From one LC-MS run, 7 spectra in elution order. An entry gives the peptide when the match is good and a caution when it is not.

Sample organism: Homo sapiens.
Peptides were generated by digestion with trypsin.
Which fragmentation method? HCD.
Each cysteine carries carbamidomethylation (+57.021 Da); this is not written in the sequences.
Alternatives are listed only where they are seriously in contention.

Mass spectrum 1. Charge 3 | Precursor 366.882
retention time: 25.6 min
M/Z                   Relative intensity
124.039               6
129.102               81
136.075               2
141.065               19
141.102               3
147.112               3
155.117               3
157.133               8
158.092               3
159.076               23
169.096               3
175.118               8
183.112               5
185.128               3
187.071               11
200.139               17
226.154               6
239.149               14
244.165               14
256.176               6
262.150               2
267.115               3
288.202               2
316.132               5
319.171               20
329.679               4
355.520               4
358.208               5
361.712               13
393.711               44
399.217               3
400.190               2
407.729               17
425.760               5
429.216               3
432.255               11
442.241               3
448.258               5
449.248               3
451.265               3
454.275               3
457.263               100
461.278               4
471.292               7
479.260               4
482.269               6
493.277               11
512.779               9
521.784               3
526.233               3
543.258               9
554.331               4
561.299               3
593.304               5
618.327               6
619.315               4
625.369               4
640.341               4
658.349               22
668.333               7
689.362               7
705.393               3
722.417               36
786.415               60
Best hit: LAKPAM(ox)LNPK, probability 0.99
Calculated mass: 1097.6267 Da | From protein: Probable inactive serine protease 37 (PRSS37, A4D1T9) | Order taken from the database: none
Ion assignments: 129.10: y1-H2O | 147.11: y1 | 157.13: a2 | 185.13: b2 | 226.15: y2-H2O | 244.17: y2 | 316.13: internal PAM(ox) | 358.21: y3 | 361.71: y7-CH4SO++ | 393.71: y7++ | 429.22: internal PAM(ox)L | 449.25: y8-NH3++ | 461.28: y9-CH4SO++ | 471.29: y4 | 493.28: y9++ | 543.26: internal PAM(ox)LN | 554.33: y5-CH4SO | 618.33: y5 | 625.37: y6-CH4SO | 689.36: y6 | 722.42: y7-CH4SO | 786.42: y7

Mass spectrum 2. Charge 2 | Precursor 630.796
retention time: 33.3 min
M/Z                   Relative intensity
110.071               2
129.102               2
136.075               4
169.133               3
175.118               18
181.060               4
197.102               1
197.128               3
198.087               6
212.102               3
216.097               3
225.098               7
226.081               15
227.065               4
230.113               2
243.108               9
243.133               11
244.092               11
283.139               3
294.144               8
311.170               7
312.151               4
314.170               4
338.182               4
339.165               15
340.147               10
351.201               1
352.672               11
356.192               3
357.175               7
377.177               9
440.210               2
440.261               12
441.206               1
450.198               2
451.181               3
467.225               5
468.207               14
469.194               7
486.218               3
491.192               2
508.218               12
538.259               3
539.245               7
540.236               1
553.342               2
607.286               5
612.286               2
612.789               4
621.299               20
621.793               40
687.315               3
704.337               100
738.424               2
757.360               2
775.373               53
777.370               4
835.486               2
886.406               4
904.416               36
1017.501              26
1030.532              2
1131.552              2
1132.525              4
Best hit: QN(deam)LEAPVMSDR, probability 0.90; alternatively Q(deam)NLEAPVMSDR, probability 0.10
The fragments leave the site open.
Calculated mass: 1259.5816 Da | From protein: Probable inactive serine protease 37 (PRSS37, A4D1T9) | Order taken from the database: S9-D10
Ion assignments, assuming the first: 169.13: internal PV-CO | 175.12: y1 | 197.13: internal PV | 216.10: a2 | 226.08: b2-H2O | 227.07: b2-NH3 | 243.13: internal LE | 244.09: b2 | 314.17: internal LEA | 339.17: b3-H2O | 340.15: b3-NH3 | 352.67: y6++ | 357.18: b3 | 377.18: y3 | 468.21: b4-H2O | 469.19: b4-NH3 | 486.22: b4 | 491.19: y4-NH3 | 508.22: y4 | 539.25: b5-H2O | 607.29: y5 | 621.79: precursor-H2O++ | 687.32: y6-NH3 | 704.34: y6 | 757.36: y7-H2O | 775.37: y7 | 886.41: y8-H2O | 904.42: y8 | 1017.50: y9 | 1132.53: y10

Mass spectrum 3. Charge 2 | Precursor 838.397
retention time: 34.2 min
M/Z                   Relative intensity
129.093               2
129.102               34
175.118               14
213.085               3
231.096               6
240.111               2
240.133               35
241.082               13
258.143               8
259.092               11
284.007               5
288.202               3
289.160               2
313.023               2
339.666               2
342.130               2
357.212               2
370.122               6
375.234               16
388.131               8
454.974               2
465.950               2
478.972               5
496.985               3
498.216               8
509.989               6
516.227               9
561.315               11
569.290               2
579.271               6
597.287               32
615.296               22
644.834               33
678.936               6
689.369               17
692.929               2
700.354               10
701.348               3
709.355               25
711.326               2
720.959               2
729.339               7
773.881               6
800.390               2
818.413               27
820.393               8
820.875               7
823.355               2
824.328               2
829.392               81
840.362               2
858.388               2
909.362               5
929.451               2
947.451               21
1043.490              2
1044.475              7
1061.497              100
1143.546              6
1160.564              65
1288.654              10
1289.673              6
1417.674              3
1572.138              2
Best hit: EEEKVNEEQWSLR, probability 0.99
Calculated mass: 1674.7849 Da | From protein: E3 ubiquitin-protein ligase UBR5 (UBR5, O95071) | Order taken from the database: none
Ion assignments: 175.12: y1 | 231.10: a2 | 240.13: internal EK-H2O | 241.08: b2-H2O | 258.14: internal EK | 259.09: b2 | 288.20: y2 | 357.21: internal EKV | 370.12: b3-H2O | 375.23: y3 | 388.13: b3 | 498.22: b4-H2O | 516.23: b4 | 561.32: y4 | 597.29: b5-H2O | 615.30: b5 | 644.83: y10++ | 689.37: y5 | 700.35: y11-H2O++ | 701.35: a6 | 709.36: y11++ | 711.33: b6-H2O | 729.34: b6 | 773.88: y12++ | 818.41: y6 | 829.39: precursor-H2O++ | 840.36: b7-H2O | 858.39: b7 | 929.45: y7-H2O | 947.45: y7 | 1043.49: y8-H2O | 1044.48: y8-NH3 | 1061.50: y8 | 1143.55: y9-NH3 | 1160.56: y9 | 1288.65: y10

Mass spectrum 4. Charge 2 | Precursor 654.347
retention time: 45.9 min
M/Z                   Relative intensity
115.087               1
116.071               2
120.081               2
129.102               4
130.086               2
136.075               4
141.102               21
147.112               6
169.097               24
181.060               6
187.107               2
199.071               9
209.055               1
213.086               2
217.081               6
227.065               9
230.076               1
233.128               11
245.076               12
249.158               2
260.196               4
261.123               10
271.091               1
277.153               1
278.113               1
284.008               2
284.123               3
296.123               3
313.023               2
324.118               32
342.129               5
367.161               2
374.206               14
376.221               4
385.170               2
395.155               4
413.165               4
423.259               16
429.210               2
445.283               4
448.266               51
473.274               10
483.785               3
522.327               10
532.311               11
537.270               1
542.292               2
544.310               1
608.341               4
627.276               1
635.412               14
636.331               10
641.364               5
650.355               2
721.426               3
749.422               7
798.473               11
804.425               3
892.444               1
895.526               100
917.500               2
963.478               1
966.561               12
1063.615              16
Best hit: EDPAPYLVYLK, probability 0.99
Calculated mass: 1306.6809 Da | From protein: Probable inactive serine protease 37 (PRSS37, A4D1T9) | Order taken from the database: E1-D2
Ion assignments: 129.10: y1-H2O | 130.09: y1-NH3 | 136.08: imm Y | 141.10: internal PA-CO | 147.11: y1 | 169.10: internal PA | 213.09: internal DP | 217.08: a2 | 227.07: b2-H2O | 233.13: internal PY-CO | 245.08: b2 | 249.16: internal YL-CO | 260.20: y2 | 261.12: internal PY | 277.15: internal YL | 284.12: internal DPA | 324.12: b3-H2O | 342.13: b3 | 374.21: internal PYL | 376.22: internal YLV | 385.17: a4 | 395.16: b4-H2O | 413.17: b4 | 423.26: y3 | 429.21: internal PAPY | 448.27: y7++ | 473.27: internal PYLV | 483.79: y8++ | 522.33: y4 | 532.31: y9++ | 542.29: internal PAPYL | 635.41: y5 | 641.36: internal PAPYLV | 749.42: internal PYLVYL | 798.47: y6 | 895.53: y7 | 966.56: y8 | 1063.62: y9

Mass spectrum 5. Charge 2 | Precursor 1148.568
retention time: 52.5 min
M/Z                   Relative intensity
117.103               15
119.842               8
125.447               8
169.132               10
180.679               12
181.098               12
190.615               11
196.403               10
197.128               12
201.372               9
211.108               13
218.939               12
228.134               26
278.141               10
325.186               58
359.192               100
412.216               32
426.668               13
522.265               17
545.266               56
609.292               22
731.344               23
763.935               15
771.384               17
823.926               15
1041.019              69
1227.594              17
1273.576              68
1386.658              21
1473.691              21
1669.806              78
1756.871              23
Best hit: NTPVQSPVSLGEDLQWWPDK, probability 0.99
Calculated mass: 2295.1172 Da | From protein: E3 ubiquitin-protein ligase UBR5 (UBR5, O95071) | Order taken from the database: N1-T2, P3-V4, Q5-S6, P7-V8, G11-Q15, P18-K20
Ion assignments: 169.13: internal PV-CO | 197.13: internal PV | 228.13: internal VQ | 325.19: internal PVQ | 359.19: y3 | 412.22: b4 | 522.27: b5-H2O | 545.27: y4 | 609.29: b6-H2O | 731.34: y5 | 1041.02: y18++ | 1273.58: y10 | 1386.66: y11 | 1473.69: y12 | 1669.81: y14

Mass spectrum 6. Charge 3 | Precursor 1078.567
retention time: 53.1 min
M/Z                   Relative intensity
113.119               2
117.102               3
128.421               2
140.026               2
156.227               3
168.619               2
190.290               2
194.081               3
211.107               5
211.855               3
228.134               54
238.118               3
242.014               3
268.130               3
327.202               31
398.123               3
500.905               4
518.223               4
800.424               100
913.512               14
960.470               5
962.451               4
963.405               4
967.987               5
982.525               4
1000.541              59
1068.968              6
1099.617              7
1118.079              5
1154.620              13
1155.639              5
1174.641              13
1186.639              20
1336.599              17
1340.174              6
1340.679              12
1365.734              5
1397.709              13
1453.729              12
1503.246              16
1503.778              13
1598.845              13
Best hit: VQVLDTNDLRPLFSPTSYSVSLPENTAIR isolated at M+1, probability 0.60; alternatively VQVLDTN(deam)DLRPLFSPTSYSVSLPENTAIR, probability 0.30
A deamidated peptide is hard to tell from a heavier isotope of the unmodified one.
From protein: Protocadherin Fat 1 (FAT1, Q14517)
Ion assignments, assuming the first: 211.11: b2-NH3 | 228.13: b2 | 327.20: b3 | 800.42: y7 | 913.51: y8 | 982.53: y9-H2O | 1000.54: y9 | 1099.62: y10 | 1118.08: y20++ | 1154.62: b10 | 1174.64: y21++ | 1186.64: y11 | 1453.73: y26++ | 1598.85: b14

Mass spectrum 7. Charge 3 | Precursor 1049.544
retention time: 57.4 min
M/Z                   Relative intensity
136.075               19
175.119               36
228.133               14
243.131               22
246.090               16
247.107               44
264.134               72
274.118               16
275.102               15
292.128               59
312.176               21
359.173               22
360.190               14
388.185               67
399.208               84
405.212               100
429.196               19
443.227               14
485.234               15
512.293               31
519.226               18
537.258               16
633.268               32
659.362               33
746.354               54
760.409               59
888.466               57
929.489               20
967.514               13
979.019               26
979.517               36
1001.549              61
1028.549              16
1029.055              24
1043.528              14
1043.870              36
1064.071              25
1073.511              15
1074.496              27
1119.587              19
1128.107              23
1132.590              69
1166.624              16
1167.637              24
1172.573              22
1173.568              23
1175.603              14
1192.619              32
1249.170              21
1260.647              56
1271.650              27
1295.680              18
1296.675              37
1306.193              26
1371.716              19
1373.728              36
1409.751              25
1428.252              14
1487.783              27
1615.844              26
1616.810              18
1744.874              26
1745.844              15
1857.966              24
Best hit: QYLMNLEQAVVLEQNLQMLQTFISHR, probability 0.99
Calculated mass: 3145.6053 Da | From protein: E3 ubiquitin-protein ligase UBR5 (UBR5, O95071) | Order taken from the database: Q1-Y2
Ion assignments: 136.08: imm Y | 175.12: y1 | 228.13: internal NL | 243.13: internal LE | 246.09: internal MN | 264.13: a2 | 274.12: b2-H2O | 275.10: b2-NH3 | 292.13: b2 | 312.18: y2 | 359.17: internal LMN | 388.19: b3-NH3 | 399.21: y3 | 405.21: b3 | 485.23: internal NLEQ | 512.29: y4 | 519.23: b4-NH3 | 633.27: b5-NH3 | 659.36: y5 | 746.35: b6-NH3 | 760.41: y6 | 888.47: y7 | 929.49: y15++ | 979.02: y16++ | 979.52: y16++ 13C | 1001.55: y8 | 1028.55: y17++ | 1029.06: y17++ 13C | 1043.53: precursor-H2O+++ | 1043.87: precursor-NH3+++ | 1064.07: y18++ | 1073.51: b9-H2O | 1074.50: b9-NH3 | 1119.59: y19-NH3++ | 1128.11: y19++ | 1132.59: y9 | 1172.57: b10-H2O | 1173.57: b10-NH3 | 1192.62: y20++ | 1249.17: y21++ | 1260.65: y10 | 1271.65: b11-H2O | 1306.19: y22++ | 1371.72: y23++ | 1373.73: y11 | 1428.25: y24++ | 1487.78: y12 | 1615.84: y13 | 1744.87: y14 | 1857.97: y15